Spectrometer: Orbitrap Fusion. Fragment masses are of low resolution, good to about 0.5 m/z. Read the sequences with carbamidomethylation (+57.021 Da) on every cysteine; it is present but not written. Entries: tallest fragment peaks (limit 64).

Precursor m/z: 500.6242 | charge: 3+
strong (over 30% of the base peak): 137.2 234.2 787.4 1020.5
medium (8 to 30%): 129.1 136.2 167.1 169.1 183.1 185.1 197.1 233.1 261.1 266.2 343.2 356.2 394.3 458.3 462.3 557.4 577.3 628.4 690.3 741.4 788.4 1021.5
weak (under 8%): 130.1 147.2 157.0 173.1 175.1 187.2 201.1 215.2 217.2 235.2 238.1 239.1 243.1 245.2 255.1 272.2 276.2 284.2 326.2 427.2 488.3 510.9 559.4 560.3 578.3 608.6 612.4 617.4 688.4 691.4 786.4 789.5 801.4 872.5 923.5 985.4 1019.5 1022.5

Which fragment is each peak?
136.2 [immonium Y]; 167.1 [y1-H2O]; 185.1 [y1]; 266.2 [b2-H2O]; 284.2 [b2]; 394.3 [y6++]; 577.3 [y4]; 578.3 [y4 isotope]; 690.3 [y5]; 691.4 [y5 isotope]; 787.4 [y6]; 788.4 [y6 isotope]; 1020.5 [y8]; 1021.5 [y8 isotope]

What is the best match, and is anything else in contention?
K(+8)FPVPK(+8)PIDYNR(+10) [0.99]

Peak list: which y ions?
y1, y4, y5, y6 and y8.